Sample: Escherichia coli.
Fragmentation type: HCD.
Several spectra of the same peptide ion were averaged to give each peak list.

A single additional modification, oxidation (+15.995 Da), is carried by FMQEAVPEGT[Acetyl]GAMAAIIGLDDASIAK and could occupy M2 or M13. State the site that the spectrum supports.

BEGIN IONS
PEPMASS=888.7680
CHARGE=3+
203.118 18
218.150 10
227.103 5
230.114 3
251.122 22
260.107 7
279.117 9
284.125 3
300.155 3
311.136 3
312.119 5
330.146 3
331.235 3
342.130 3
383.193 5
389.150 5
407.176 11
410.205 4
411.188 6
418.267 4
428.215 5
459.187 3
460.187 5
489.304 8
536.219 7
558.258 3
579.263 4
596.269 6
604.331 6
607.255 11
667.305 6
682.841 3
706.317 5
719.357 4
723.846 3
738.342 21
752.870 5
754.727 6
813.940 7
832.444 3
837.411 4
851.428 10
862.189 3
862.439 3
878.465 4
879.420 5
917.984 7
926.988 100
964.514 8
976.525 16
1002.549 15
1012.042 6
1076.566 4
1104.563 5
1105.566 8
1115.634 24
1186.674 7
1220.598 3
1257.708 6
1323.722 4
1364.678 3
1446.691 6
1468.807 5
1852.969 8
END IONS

Looking at b2 at 279.117, b3 at 407.176 and b5 at 607.255, the match is with M13, not with M2. Position of the modification: M13. Written out: FMQEAVPEGT[Acetyl]GAM[Oxidation]AAIIGLDDASIAK.

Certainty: confident
Ion assignments: {"y11": 1115.63, "a2": 251.12, "y10": 1002.55, "b5": 607.26, "b3": 407.18, "y2": 218.15, "b2": 279.12, "y5": 489.30, "b4": 536.22, "y12": 1186.67, "y13": 1257.71, "y6": 604.33, "internal VPEG": 383.19, "internal MQEA": 460.19, "internal QEAV": 428.22, "internal MQE": 389.15, "y16-CH4SO": 1468.81, "y7": 719.36, "y4": 418.27, "a5": 579.26, "y3": 331.24, "y8": 832.44, "internal EAV": 300.16, "internal PEG": 284.13}